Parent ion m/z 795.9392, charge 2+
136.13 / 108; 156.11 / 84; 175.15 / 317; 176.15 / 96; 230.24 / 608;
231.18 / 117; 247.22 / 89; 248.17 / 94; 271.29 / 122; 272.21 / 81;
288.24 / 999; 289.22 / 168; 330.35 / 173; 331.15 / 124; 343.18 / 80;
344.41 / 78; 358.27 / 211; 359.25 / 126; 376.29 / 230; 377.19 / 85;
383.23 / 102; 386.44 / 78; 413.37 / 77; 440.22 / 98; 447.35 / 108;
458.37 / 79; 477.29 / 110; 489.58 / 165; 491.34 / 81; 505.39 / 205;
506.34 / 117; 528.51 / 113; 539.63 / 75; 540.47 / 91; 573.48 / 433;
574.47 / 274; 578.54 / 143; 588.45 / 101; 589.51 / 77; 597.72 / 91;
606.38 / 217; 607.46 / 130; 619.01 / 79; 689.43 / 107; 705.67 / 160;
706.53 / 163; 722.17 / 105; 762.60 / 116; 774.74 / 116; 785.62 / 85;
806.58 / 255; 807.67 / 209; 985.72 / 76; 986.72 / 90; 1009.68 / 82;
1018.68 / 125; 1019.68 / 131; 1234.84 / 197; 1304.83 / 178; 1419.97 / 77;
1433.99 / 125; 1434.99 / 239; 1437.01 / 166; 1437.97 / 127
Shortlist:
* [TMT6plex]-QFTVTPDGIDLR 0.99
PTMs: a TMT 6/10/11-plex tag on the N-terminus
Error: +1.4 ppm
Share of listed intensity explained: 37%
Cleavages seen: 7 of 11
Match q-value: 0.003
Species: Homo sapiens
Order taken from the database: V4-T5, P6-D7, G8-D10
Peak annotations:
136.13 / 108 n/a; 156.11 / 84 n/a; 175.15 / 317 y1; 176.15 / 96 n/a; 230.24 / 608 n/a;
231.18 / 117 n/a; 247.22 / 89 n/a; 248.17 / 94 n/a; 271.29 / 122 y2-17; 272.21 / 81 n/a;
288.24 / 999 y2; 289.22 / 168 n/a; 330.35 / 173 a1; 331.15 / 124 n/a; 343.18 / 80 n/a;
344.41 / 78 n/a; 358.27 / 211 b1; 359.25 / 126 n/a; 376.29 / 230 n/a; 377.19 / 85 n/a;
383.23 / 102 n/a; 386.44 / 78 y3-17; 413.37 / 77 n/a; 440.22 / 98 n/a; 447.35 / 108 n/a;
458.37 / 79 n/a; 477.29 / 110 a2; 489.58 / 165 n/a; 491.34 / 81 n/a; 505.39 / 205 b2;
506.34 / 117 n/a; 528.51 / 113 n/a; 539.63 / 75 n/a; 540.47 / 91 n/a; 573.48 / 433 y5;
574.47 / 274 n/a; 578.54 / 143 a3; 588.45 / 101 b3-18; 589.51 / 77 n/a; 597.72 / 91 n/a;
606.38 / 217 b3; 607.46 / 130 n/a; 619.01 / 79 n/a; 689.43 / 107 n/a; 705.67 / 160 n/a;
706.53 / 163 n/a; 722.17 / 105 n/a; 762.60 / 116 n/a; 774.74 / 116 n/a; 785.62 / 85 y7;
806.58 / 255 b5; 807.67 / 209 n/a; 985.72 / 76 y9; 986.72 / 90 n/a; 1009.68 / 82 n/a;
1018.68 / 125 b7; 1019.68 / 131 n/a; 1234.84 / 197 n/a; 1304.83 / 178 n/a; 1419.97 / 77 n/a;
1433.99 / 125 n/a; 1434.99 / 239 n/a; 1437.01 / 166 n/a; 1437.97 / 127 n/a

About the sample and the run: The sample originates from Homo sapiens. Enzyme used for proteolysis: trypsin. The instrument was Orbitrap Fusion, and the fragmentation method was HCD. Fragment masses are of low resolution, good to about 0.5 m/z.